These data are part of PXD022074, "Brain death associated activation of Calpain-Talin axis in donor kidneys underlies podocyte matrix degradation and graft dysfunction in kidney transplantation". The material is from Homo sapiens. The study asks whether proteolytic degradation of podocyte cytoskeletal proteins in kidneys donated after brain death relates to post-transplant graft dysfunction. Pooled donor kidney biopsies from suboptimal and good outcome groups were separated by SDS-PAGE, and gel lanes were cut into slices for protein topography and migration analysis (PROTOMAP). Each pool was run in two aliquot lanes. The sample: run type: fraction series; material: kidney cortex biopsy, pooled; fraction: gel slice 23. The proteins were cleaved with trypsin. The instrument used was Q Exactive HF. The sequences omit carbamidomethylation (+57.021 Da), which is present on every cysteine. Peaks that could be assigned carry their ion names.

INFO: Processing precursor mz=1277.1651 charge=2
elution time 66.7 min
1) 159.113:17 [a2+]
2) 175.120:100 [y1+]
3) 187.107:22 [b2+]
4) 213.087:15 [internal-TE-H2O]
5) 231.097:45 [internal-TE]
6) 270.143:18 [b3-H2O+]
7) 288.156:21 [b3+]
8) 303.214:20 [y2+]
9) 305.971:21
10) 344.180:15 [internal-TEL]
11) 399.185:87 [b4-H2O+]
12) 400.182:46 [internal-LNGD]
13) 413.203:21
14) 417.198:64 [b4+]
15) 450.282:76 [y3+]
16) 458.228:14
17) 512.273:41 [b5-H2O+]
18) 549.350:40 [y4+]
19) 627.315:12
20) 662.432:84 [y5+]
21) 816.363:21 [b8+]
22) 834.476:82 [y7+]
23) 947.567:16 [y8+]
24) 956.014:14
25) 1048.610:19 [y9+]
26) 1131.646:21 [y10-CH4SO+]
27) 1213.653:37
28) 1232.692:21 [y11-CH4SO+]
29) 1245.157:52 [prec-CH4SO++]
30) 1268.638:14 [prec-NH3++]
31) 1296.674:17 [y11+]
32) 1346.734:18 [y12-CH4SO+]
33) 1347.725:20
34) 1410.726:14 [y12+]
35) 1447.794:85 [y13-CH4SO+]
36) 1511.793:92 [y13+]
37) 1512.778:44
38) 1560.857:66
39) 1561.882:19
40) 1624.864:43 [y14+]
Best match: SVTELNGDIITNTM(+15.99)TLGDIVFKR
Conf.: 99%
Could also be: -
Elemental formula: C110H185N29O38S
Calculated monoisotopic mass: 2552.3156 Da
Mass error: +0.0 ppm
Observed mass: 2552.316 Da